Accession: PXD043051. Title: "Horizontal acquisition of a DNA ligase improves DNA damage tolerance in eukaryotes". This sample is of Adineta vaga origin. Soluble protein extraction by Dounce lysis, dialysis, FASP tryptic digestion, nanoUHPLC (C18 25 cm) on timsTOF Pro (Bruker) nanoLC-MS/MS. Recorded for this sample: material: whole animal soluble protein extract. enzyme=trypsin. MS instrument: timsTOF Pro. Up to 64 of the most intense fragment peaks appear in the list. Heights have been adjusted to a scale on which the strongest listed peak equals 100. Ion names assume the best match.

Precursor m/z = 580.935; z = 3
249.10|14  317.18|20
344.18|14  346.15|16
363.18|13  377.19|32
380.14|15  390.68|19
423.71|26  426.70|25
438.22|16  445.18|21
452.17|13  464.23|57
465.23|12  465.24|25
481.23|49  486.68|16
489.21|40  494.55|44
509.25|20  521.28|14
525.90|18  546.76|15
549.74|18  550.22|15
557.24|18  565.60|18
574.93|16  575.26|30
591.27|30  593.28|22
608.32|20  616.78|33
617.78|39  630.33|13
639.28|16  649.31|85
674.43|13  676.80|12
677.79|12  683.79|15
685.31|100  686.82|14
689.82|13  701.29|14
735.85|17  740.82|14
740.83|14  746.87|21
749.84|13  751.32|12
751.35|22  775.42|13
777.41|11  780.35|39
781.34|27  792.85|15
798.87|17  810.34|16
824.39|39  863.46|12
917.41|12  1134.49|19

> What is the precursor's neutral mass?
With 1.00728 as the proton mass, (m/z − 1.00728) × 3 = 1739.783 Da.

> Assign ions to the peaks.
y(3) +MGR (363.18), y(4) +T (464.23), y(6) +GQ (649.31), y(7) +M (780.35), y(7)²⁺ (390.68), y(8) +H (917.41), y(11)²⁺ +VSE (616.78), y(12)²⁺ +H (685.31), y(14)²⁺ +VQ (798.87), b(5) (509.25), b(6) +V (608.32), b(8) +SE (824.39), b(9)²⁺ +H (481.23), b(10)²⁺ +M (546.76), b(11)²⁺ +G (575.26), b(12)²⁺ +Q (639.28), b(13)²⁺ +T (689.82), y(3)-NH3 (346.15), y(12)-NH3²⁺ (676.80), y(13)-NH3²⁺ (740.82), precursor-H2O³⁺ (574.93)

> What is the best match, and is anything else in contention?
SGVQHVSEHMGQTMGR
Confidence in the match: 99%
Could also be: none in contention